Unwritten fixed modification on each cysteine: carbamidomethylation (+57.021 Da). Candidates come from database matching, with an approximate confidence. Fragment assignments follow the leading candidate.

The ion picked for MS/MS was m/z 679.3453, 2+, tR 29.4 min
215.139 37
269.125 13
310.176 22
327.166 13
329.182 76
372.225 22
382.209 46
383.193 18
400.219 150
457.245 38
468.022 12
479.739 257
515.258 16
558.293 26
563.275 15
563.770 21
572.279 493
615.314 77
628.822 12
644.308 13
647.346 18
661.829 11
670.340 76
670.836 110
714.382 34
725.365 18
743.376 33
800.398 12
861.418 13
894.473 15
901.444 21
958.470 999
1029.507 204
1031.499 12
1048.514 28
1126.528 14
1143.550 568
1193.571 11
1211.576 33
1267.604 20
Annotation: y2 (310.176), y3 (457.245), y4 (558.293), y5 (615.314), y6 (714.382), y7 (861.418), y8 (958.470), y8 2+ (479.739), y9 (1029.507), y9 2+ (515.258), y10 (1143.550), y10 2+ (572.279), y11 2+ (628.822), b2 (215.139), b3 (329.182), b4 (400.219), b6 (644.308), b7 (743.376), b8 (800.398), b9 (901.444), b10 (1048.514), b11 (1211.576), y8-CH4SO (894.473), y10-NH3 (1126.528), y10-H2O 2+ (563.275), y10-NH3 2+ (563.770), b4-H2O (382.209), b4-NH3 (383.193), b7-H2O (725.365), b11-H2O (1193.571), a4 (372.225), prec-CH4SO 2+ (647.346), prec-H2O 2+ (670.340), prec-NH3 2+ (670.836)
Proposed peptide: TINAPM[Oxidation]VGTFYK - firm
Mods: oxidation on M6; Monoisotopic mass: 1356.6748 Da; Mass error: +0.9 ppm; Matched intensity: 98%; Bond coverage: 11 of 11; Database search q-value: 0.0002; Neutral mass: 1356.676 Da

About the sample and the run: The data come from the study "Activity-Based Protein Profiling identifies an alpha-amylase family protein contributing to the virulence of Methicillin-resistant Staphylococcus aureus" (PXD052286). The specimen is from Staphylococcus aureus. Recorded for this sample: strain: USA300 JE2; material: cells; medium: tryptic soy agar with 100 mM MgCl2; time: 24 h growth; extract: streptavidin enrichment of probe-labelled proteins. Proteolytic enzyme: trypsin. Mass spectrometer LTQ Orbitrap, fragmentation CID.